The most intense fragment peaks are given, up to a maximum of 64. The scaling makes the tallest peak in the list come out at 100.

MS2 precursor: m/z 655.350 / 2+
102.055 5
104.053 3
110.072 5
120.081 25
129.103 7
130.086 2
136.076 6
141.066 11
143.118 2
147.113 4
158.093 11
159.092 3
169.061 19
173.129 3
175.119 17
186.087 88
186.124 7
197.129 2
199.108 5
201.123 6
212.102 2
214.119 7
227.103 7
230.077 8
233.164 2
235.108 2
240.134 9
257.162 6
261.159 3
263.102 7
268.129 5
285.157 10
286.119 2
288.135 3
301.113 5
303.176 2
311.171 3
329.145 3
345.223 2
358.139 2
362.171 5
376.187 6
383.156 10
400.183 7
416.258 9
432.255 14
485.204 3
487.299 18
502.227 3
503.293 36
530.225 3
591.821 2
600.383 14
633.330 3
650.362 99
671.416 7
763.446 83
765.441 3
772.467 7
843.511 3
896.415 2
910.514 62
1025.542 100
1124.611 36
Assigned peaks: 175.119 is y1; 345.223 is y3; 432.255 is y4; 503.293 is y5; 650.362 is y6; 763.446 is y7; 910.514 is y8; 1025.542 is y9; 1124.611 is y10; 186.087 is b2; 285.157 is b3; 400.183 is b4; 633.330 is y6-17; 169.061 is b2-17; 268.129 is b3-17; 383.156 is b4-17; 530.225 is b5-17; 158.093 is a2; 257.162 is a3; 186.124 is int NV-28; 214.119 is int NV; 233.164 is int FL-28; 235.108 is int DF-28; 261.159 is int FL; 263.102 is int DF; 329.145 is int NVD; 362.171 is int VDF; 376.187 is int DFL; 120.081 is immonium F
Match: ANVDFLFASAVR [firm, 99%]
Modifications: none
Formula: C60H92N16O17
Theoretical neutral mass: 1308.6826 Da
Cleavages seen: 9 of 11
Species: Drosophila melanogaster
Measured neutral mass: 1308.685 Da
Order not fixed by the main ion series: A1-N2, A10-V11

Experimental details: Species sampled: Drosophila melanogaster. Proteomic analysis of sperm isolated from seminal vesicles of Drosophila melanogaster males to expand the sperm proteome. Sperm came from 7-day-old virgin and mated males, about 300 males pooled per replicate, with two biological replicates per condition planned. Sample conditions: strain: w1118; material: sperm from seminal vesicles; time: 7 days old; medium: cornmeal medium. The proteins underwent trypsin digestion. Acquisition was done on Q Exactive.